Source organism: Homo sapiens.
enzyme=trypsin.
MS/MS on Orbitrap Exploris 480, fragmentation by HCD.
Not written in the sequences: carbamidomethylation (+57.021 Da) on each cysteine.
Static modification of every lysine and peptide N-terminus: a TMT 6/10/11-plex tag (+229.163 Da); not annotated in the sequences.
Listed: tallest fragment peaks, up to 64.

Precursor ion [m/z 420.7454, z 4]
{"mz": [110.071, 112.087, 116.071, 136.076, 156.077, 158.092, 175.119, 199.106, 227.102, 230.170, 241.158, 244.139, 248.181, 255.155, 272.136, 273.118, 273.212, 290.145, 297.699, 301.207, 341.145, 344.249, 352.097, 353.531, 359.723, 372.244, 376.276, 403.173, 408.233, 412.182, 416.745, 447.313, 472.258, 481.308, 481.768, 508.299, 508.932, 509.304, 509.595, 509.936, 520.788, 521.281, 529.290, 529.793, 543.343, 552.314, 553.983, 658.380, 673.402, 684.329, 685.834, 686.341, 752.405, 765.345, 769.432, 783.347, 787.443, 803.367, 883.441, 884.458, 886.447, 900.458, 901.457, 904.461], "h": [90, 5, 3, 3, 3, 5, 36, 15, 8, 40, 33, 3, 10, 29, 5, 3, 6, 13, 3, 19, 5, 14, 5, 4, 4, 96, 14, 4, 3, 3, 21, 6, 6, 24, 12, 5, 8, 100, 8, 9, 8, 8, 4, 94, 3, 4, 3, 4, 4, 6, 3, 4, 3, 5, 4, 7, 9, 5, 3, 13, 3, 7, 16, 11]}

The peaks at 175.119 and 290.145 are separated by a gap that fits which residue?
Spacing 115.026 -> aspartate (D), residue mass 115.027.

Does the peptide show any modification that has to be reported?
Modifications to report: none.

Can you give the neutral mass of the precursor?
The m/z less the proton mass (1.00728), all multiplied by 4, is 1678.952 Da.

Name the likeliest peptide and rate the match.
AAHIPENAKDR - very strong

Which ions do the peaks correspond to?
509.30 b3, 372.24 b2, 529.79 y7²⁺, 110.07 Imm-H, 230.17 cleaved tag, 175.12 y1, 255.16 b3²⁺, 481.31 a3, 416.75 y5²⁺, 301.21 b1, 199.11 int(PE-CO), 344.25 a2, 290.15 y2, 481.77 b7²⁺, 520.79 y7-H2O²⁺, 227.10 int(PE), 521.28 y7-NH3²⁺, 472.26 y6-H2O²⁺, 273.21 a1, 272.14 y2-H2O, 158.09 y1-NH3, 341.15 int(PEN), 112.09 Imm-R-NH3, 353.53 y7³⁺, 359.72 y4²⁺, 543.34 int(NAK), 273.12 y2-NH3, 408.23 y5-NH3²⁺, 412.18 int(PENA)

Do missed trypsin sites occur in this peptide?
It contains 1, located after K9.

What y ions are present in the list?
y1, y2, y4, y5 and y7.

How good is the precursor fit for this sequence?
The error is +0.3 ppm, given a calculated m/z of 420.7453.